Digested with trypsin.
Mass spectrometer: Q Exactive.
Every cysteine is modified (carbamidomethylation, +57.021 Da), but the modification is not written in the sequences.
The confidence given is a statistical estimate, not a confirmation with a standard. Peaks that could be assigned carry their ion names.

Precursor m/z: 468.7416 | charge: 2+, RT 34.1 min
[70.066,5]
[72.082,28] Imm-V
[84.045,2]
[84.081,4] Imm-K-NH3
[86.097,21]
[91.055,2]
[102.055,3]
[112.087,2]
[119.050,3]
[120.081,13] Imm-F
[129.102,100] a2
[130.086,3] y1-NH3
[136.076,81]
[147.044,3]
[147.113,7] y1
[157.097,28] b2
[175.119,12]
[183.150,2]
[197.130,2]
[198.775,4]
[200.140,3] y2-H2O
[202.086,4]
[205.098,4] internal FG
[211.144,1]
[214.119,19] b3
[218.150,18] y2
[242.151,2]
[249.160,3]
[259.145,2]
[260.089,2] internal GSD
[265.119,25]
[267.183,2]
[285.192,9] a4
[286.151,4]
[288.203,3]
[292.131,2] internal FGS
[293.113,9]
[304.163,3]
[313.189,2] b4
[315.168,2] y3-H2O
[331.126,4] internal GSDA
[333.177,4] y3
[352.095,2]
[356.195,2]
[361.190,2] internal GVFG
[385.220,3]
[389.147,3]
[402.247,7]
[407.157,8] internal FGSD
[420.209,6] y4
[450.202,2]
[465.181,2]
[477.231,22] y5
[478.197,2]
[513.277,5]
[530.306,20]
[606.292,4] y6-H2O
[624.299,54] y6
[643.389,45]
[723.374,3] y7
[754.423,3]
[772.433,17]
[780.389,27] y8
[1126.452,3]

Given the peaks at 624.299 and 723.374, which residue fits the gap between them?
Subtraction gives 99.075, which matches the residue mass of valine (V) (99.068).

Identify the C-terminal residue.
Lysine, K.

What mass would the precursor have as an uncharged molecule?
First m/z − 1.00728, then × 2: 935.469 Da.

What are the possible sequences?
- GVGVFGSDAK [99%]

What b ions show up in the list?
b2, b3 and b4.

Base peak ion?
It is a2 at m/z 129.102: the first 2 residues (GV), charge 1+, minus CO.